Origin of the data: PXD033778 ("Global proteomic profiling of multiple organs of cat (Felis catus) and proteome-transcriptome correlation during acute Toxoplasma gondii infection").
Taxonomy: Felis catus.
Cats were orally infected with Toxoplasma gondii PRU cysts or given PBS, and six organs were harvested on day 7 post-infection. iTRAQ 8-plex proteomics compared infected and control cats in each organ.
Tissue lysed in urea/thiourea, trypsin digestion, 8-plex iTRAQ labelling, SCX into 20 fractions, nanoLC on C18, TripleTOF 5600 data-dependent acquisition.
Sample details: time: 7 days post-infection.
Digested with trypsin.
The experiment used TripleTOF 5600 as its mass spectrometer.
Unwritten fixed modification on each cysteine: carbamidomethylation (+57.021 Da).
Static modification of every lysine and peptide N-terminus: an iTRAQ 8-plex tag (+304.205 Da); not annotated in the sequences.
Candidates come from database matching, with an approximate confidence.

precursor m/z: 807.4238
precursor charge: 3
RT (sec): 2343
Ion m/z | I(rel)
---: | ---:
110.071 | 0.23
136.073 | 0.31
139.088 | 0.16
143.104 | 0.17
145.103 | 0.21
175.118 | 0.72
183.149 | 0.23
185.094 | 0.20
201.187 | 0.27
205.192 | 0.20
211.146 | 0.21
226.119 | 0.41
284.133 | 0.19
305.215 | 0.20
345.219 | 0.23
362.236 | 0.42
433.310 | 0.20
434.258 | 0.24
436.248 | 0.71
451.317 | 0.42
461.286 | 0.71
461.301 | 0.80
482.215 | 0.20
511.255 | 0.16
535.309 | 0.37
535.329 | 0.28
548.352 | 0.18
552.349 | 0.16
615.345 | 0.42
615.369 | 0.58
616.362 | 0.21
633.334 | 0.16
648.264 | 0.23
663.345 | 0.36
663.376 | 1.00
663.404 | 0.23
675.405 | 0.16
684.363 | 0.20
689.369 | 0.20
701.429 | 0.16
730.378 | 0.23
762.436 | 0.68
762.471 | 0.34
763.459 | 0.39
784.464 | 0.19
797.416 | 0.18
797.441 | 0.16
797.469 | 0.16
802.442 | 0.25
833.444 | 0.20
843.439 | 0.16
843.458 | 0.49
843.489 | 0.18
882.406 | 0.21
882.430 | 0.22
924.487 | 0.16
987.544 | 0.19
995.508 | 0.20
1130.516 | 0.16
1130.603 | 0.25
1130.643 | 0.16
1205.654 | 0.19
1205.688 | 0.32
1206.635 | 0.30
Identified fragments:
175.118: y1 +R
882.406: y7
995.508: y8 +I
1205.654: y10 +PL
362.236: b1 +G
461.301: b2 +V
784.464: b5 +PPE
433.310: a2
136.073: imm(Y)
305.215: cleaved tag
ID: GVPPEGESSAPLIYQGIMDR
Certainty: 0.90
PTMs: only the fixed ones; Intensity explained: 18%; Bond coverage: 7 of 19; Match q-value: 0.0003; Protein: Tenascin XB (TNXB, A0ABI7YZP1); Location: 1281-1300